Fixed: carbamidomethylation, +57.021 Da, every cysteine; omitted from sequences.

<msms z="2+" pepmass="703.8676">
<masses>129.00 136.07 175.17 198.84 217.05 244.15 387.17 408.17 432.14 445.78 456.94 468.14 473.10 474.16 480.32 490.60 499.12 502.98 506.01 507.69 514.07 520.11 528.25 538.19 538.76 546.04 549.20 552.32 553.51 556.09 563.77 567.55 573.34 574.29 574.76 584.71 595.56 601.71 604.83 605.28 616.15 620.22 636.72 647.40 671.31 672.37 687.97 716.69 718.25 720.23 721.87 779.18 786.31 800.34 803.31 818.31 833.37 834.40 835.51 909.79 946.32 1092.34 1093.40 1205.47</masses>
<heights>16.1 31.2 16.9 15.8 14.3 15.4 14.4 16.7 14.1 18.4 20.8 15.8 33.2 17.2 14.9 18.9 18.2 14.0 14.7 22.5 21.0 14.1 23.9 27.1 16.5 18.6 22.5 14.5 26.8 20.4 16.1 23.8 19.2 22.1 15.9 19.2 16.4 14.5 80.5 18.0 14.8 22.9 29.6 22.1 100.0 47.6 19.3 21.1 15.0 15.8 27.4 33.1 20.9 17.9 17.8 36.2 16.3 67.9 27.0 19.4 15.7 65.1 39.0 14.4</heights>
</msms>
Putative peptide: IDTDKYPQLASR - 0.99
PTMs: none; Monoisotopic mass: 1405.7201 Da; Mass error: +0.4 ppm; Explained intensity: 26%; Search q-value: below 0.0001; Protein: Thioredoxin (Tery_3437, Q10YZ4); Order taken from the database: D2-K5, Q8-S11
Fragment ions:
- 671.31: y6
- 834.40: y7
- 672.37: y6+i
- 136.07: Imm-Y
- 835.51: y7+i
- 574.29: y5
- 647.40: y11^2
- 573.34: b5
- 175.17: y1
- 833.37: b7
- 244.15: y2-H2O
- 718.25: b6-H2O

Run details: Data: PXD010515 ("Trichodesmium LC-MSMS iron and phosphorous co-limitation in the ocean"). Taxon: Trichodesmium erythraeum IMS101. The sample: strain: IMS101. The digesting enzyme was trypsin. MS used: Orbitrap Fusion. Fragment m/z values are accurate only to about 0.5.